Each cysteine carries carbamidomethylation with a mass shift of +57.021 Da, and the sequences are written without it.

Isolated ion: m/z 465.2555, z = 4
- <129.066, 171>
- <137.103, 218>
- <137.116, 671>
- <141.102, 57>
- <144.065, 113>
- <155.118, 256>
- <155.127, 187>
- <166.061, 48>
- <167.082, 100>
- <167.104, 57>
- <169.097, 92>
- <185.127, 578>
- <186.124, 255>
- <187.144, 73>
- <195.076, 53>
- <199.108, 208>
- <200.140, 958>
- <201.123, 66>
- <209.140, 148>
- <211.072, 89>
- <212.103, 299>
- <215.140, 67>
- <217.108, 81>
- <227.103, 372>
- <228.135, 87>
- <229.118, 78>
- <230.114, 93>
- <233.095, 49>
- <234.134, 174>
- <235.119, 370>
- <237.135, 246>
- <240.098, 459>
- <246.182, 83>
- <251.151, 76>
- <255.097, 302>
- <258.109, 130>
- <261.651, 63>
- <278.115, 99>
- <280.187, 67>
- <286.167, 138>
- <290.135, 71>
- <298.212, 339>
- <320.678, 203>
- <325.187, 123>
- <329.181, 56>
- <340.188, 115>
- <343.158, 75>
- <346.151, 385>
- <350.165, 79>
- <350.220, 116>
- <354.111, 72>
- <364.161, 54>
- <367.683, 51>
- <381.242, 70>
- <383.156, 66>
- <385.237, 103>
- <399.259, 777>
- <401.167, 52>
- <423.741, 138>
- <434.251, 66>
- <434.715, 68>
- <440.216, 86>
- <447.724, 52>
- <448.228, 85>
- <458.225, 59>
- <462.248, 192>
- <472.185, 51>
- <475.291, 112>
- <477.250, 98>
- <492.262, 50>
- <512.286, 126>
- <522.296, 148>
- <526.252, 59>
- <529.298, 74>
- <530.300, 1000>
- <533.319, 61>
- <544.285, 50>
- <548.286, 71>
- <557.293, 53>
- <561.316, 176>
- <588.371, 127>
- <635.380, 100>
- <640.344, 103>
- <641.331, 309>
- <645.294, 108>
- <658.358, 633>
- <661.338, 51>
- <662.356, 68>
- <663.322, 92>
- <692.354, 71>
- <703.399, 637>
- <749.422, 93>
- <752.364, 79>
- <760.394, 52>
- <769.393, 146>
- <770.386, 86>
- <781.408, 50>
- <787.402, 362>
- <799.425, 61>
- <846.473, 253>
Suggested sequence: HPELADK[Label:13C(6)15N(2)]NVPNLHVMK[Label:13C(6)15N(2)] (confidence 99%)
Precursor error: +1.5 ppm | Bond coverage: 13 of 15 | Order taken from the database: H1-P2, N8-V9
Peak assignments: y1-H2O (137.116) | y1 (155.127) | b2-H2O (217.108) | b2 (235.119) | y4^2 (261.651) | y2 (286.167) | int. PNL (325.187) | int. PEL (340.188) | b3-H2O (346.151) | int. LHV (350.220) | b3 (364.161) | y3 (385.237) | y7^2 (423.741) | b8-H2O^2 (448.228) | int. PNLH (462.248) | b4 (477.250) | y4 (522.296) | int. PELAD (526.252) | y9^2 (530.300) | b5 (548.286) | int. PNLHV (561.316) | y5 (635.380) | b6-H2O (645.294) | b6 (663.322) | int. PNLHVM (692.354) | y6 (749.422) | b7-H2O (781.408) | b7 (799.425) | y7 (846.473)

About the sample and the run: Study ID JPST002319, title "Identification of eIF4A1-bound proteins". Taxon: Homo sapiens. SILAC labelling (light naive, heavy SBP-eIF4A1); streptavidin pulldown from lysates; pulldowns pooled; LC-MS/MS on Q Exactive. Sample conditions: strain: HEK293; material: cells; extract: streptavidin pulldown; silac mix: light naive cells vs heavy SBP-tagged eIF4A1-expressing cells. Peptides were produced with trypsin as the protease. Instrument used: Q Exactive.